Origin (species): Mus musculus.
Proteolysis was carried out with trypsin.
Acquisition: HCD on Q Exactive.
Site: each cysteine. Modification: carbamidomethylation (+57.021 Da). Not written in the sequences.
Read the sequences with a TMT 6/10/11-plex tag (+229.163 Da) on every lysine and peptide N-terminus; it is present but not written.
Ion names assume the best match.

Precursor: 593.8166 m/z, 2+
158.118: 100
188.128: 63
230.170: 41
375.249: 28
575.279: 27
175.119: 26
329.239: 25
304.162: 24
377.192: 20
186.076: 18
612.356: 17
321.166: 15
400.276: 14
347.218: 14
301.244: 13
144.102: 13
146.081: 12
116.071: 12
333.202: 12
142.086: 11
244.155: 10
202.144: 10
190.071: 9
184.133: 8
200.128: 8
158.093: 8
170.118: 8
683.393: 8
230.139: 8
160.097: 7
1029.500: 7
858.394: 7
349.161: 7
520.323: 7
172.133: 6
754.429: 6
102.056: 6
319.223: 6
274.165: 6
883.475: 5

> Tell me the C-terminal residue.
Arginine [R].

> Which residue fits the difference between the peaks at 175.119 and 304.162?
Gap of 129.043 observed, consistent with residue mass 129.043 for glutamate (E).

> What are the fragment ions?
- y1+ +R, 175.12
- y2+ +E, 304.16
- y5+ +AAE, 575.28
- y8+ +APD, 858.39
- b1+ +V, 329.24
- b2+ +A, 400.28
- b4+ +PD, 612.36
- b5+ +A, 683.39
- b6+ +A, 754.43
- b7+ +E, 883.48
- y1-NH3+, 158.09
- a1+, 301.24
- E immonium, 102.06
- tag ion, 230.17

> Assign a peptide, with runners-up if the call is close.
VAPDAAEER - confident, 99%